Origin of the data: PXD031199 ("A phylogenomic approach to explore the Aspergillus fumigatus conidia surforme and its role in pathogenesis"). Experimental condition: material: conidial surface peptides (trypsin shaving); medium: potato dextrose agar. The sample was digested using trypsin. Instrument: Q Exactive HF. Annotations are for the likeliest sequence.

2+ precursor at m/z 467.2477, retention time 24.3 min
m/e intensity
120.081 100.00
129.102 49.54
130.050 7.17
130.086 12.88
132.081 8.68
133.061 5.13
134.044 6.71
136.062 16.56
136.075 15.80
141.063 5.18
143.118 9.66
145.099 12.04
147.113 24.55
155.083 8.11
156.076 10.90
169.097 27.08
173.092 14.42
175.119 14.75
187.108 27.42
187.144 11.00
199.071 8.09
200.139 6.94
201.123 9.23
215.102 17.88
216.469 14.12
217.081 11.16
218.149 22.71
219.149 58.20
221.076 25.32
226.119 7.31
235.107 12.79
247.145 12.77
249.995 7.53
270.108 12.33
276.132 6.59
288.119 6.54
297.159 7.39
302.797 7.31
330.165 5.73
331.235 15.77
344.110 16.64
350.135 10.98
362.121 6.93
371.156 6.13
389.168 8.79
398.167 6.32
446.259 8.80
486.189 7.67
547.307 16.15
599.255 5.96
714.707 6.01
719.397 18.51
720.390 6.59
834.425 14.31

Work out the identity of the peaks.
147.113 -> y1; 218.149 -> y2; 331.235 -> y3; 446.259 -> y4; 547.307 -> y5; 719.397 -> y7; 834.425 -> y8; 215.102 -> b2; 129.102 -> y1-H2O; 130.086 -> y1-NH3; 200.139 -> y2-H2O; 201.123 -> y2-NH3; 187.108 -> a2; 270.108 -> internal DTA-H2O; 288.119 -> internal DTA; 330.165 -> internal TDL; 389.168 -> internal DTAT

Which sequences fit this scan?
VDTATDLAK
Confidence: 99%

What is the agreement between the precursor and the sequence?
Taking 467.2480 as the calculated m/z, the error equals -0.7 ppm.

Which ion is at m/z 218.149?
Identity of m/z 218.149: y2 - the last 2 residues (AK), charge 1+.

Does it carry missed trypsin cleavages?
It has none.